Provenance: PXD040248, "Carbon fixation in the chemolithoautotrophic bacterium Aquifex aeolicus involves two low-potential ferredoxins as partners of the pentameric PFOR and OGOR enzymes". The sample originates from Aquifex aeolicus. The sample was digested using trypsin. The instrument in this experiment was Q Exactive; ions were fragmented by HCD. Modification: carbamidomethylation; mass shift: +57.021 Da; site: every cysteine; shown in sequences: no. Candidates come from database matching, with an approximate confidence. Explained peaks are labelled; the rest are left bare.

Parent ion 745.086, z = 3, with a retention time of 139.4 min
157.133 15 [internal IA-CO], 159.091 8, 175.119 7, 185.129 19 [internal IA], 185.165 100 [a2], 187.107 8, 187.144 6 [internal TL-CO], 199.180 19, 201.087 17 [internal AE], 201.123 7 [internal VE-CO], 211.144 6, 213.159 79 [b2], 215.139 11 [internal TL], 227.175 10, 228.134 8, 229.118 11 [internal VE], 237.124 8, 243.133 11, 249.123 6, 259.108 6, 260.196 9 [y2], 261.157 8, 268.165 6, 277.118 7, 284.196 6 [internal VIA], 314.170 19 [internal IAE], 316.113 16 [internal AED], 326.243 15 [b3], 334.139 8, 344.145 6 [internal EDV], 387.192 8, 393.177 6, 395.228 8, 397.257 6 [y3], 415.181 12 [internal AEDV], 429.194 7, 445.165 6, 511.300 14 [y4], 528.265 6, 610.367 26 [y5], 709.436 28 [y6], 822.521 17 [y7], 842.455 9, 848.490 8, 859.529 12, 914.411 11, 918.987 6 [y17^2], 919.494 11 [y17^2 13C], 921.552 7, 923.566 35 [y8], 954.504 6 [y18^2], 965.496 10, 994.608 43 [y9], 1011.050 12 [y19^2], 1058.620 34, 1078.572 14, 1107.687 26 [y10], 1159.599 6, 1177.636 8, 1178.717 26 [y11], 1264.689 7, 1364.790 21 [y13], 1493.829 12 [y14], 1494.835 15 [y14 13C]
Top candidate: LVIAEDVEGEALATLVVNHIK
Confidence: 0.99
Alternative assignments: none
Mods: none | Calculated mass: 2232.2365 Da | Matched intensity: 69% | Backbone bonds with an ion: 15 of 20 | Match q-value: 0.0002 | Peptide ends: one end was not made by the enzyme